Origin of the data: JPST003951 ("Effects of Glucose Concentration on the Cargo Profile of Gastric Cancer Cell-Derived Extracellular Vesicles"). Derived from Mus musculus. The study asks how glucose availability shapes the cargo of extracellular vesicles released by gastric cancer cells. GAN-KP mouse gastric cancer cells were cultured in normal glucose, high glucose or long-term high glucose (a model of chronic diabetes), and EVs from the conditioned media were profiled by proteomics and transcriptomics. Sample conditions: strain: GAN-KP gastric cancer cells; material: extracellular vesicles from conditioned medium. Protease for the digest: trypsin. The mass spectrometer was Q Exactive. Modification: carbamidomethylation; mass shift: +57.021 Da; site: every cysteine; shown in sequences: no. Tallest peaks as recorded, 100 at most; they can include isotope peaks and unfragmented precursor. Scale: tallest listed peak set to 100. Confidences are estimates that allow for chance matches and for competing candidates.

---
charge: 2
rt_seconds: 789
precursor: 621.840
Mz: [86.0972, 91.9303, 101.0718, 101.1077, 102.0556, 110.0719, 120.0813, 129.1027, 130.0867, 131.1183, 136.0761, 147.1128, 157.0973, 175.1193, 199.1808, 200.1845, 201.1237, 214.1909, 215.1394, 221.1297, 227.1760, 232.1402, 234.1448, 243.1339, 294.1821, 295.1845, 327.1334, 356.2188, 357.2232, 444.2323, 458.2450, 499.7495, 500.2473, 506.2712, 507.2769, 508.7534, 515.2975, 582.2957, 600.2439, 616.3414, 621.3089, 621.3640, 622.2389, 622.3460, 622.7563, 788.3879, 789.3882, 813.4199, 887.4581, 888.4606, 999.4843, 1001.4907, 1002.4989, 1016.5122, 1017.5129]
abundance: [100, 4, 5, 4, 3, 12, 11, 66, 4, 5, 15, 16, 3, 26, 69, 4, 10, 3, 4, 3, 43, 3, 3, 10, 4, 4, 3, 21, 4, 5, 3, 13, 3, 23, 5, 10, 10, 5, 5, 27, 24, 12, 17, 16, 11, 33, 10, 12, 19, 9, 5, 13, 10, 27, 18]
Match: IIEVGDTPKDR
Assignment confidence: almost certain, 99%
Formula: C53H91N15O19 | Matched intensity: 68% | Bonds covered: 6 of 10 | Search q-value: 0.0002 | Order taken from the database: G5-D6, P8-D10
Matched peaks: 86.10: imm L/I | 199.18: a2 | 129.10: internal VG-CO | 227.18: b2 | 788.39: y7 | 616.34: y5 | 1016.51: y9 | 175.12: y1 | 356.22: b3 | 887.46: y8 | 1017.51: y9 iso1 | 499.75: y9-H2O²⁺ | 789.39: y7 iso1 | 508.75: y9²⁺ | 515.30: y4 | 243.13: internal IE | 888.46: y8 iso1 | 999.48: y9-NH3 | 444.23: y8²⁺ | 200.18: a2 iso1 | 357.22: b3 iso1 | 215.14: internal IE-CO | 101.11: imm K | 102.06: imm E | 500.25: y9-H2O²⁺ iso1 | 157.10: internal VG